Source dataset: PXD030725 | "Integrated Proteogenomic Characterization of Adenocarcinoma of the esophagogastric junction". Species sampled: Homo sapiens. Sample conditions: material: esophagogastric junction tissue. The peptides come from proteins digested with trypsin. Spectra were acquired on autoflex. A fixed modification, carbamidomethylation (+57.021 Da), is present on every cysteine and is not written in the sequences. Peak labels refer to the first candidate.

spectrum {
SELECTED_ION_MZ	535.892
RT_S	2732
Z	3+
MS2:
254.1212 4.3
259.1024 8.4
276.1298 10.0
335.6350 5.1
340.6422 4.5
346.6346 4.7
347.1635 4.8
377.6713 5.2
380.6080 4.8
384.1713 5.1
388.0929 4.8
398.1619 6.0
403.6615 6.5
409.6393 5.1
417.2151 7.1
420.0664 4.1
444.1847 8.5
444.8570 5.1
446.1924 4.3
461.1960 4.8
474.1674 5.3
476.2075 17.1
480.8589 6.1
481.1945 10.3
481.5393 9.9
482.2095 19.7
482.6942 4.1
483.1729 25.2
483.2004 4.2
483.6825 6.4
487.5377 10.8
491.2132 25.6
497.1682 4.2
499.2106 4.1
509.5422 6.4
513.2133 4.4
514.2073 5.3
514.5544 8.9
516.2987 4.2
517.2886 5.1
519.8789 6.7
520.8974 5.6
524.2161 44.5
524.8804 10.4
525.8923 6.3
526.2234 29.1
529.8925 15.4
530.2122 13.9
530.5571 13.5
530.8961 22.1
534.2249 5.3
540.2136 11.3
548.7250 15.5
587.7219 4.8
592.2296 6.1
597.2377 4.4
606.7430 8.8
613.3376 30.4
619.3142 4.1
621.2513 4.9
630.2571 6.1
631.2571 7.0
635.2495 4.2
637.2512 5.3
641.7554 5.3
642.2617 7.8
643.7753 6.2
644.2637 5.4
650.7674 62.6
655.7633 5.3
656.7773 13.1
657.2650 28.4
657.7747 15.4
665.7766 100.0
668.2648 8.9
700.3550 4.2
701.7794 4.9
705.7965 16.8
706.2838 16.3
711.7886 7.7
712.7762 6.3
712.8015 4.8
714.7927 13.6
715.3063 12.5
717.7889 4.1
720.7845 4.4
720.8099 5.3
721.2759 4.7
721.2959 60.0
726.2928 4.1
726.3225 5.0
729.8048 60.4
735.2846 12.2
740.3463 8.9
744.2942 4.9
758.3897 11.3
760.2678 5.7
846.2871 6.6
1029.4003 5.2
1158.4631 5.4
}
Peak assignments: y3 = 417.2151; y5 = 613.3376; y9++ = 548.7250; y10++ = 630.2571; y11++ = 665.7766; y11+++ = 444.1847; y12++ = 729.8048; b2 = 276.1298; y9-NH3++ = 540.2136; y10-H2O++ = 621.2513; y11-H2O++ = 656.7773; y11-NH3++ = 657.2650; y12-NH3++ = 721.2959; precursor-H2O+++ = 529.8925; precursor-NH3+++ = 530.2122
Likeliest peptide: FQAYDWGSPVQNR + a calcium ion in place of two protons (+37.947 Da) (site open) [very likely]
From protein: Gastric triacylglycerol lipase (LIPF, P07098); Precursor neutral mass: 1604.654 Da